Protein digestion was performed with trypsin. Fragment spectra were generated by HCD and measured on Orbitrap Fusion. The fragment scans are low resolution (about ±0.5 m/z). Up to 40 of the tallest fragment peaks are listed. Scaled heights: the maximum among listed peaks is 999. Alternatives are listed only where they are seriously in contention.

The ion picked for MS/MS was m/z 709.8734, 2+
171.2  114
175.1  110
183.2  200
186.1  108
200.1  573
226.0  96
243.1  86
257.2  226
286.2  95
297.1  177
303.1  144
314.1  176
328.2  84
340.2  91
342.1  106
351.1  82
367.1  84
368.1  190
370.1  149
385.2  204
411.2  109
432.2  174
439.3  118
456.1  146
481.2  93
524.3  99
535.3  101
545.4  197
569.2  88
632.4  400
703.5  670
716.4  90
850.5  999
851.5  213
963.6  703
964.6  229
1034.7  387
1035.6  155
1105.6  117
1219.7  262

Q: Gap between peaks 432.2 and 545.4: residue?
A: gap=113.2; residue=leucine or isoleucine (L/I); residue mass=113.1

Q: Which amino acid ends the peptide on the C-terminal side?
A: Arginine, R.

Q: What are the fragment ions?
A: 175.1: y1 +R, 303.1: y2 +Q, 432.2: y3 +E, 545.4: y4 +I, 632.4: y5 +S, 703.5: y6 +A, 850.5: y7 +F, 963.6: y8 +L, 1034.7: y9 +A, 1105.6: y10 +A, 1219.7: y11 +N, 200.1: b2 +AQ, 314.1: b3 +N, 385.2: b4 +A, 456.1: b5 +A, 569.2: b6 +L, 716.4: b7 +F, 183.2: b2-NH3, 297.1: b3-NH3, 367.1: b4-H2O, 368.1: b4-NH3, 439.3: b5-NH3, 286.2: a3 or y2-NH3, 851.5: y7 13C, 964.6: y8 13C, 1035.6: y9 13C

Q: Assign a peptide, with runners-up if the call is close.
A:
1. AQNAALFASIEQR - 99%

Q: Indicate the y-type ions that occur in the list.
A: y1, y2, y3, y4, y5, y6, y7, y8, y9, y10 and y11.

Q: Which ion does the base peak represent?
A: At m/z 850.5 the ion is y7, which denotes the last 7 residues (FASIEQR), charge 1+.